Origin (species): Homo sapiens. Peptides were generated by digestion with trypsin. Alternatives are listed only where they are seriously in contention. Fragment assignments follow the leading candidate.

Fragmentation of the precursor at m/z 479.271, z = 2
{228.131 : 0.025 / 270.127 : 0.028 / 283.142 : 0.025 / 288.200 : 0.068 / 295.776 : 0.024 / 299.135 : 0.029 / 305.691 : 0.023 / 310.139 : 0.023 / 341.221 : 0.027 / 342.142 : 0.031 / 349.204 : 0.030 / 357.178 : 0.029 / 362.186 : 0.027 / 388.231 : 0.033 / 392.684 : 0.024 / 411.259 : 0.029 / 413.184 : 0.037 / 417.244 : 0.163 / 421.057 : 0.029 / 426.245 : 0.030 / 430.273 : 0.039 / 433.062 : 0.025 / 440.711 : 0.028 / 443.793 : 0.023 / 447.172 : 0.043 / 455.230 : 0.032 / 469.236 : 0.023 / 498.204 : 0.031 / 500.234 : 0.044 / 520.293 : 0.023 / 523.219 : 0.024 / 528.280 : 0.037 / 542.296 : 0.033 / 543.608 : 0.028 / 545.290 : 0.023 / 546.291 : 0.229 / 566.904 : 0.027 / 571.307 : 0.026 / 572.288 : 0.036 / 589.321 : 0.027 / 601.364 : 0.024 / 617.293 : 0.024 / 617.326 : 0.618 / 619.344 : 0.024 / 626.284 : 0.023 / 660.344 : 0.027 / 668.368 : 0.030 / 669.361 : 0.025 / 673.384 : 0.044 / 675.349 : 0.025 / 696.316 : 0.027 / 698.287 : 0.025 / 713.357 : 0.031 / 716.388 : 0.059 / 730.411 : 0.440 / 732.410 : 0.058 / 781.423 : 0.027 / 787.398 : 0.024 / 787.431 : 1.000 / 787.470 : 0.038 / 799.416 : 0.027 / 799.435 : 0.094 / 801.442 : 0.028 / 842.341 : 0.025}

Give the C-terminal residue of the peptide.
Arginine (R).

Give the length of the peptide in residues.
Its length is 8 residues.

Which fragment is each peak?
228.131 -> b2; 288.200 -> y2; 341.221 -> b3; 417.244 -> y3; 528.280 -> y4-H2O; 546.291 -> y4; 617.326 -> y5; 730.411 -> y6; 787.431 -> y7

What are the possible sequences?
[Carbamidomethyl]-IGLAEEIR (85%)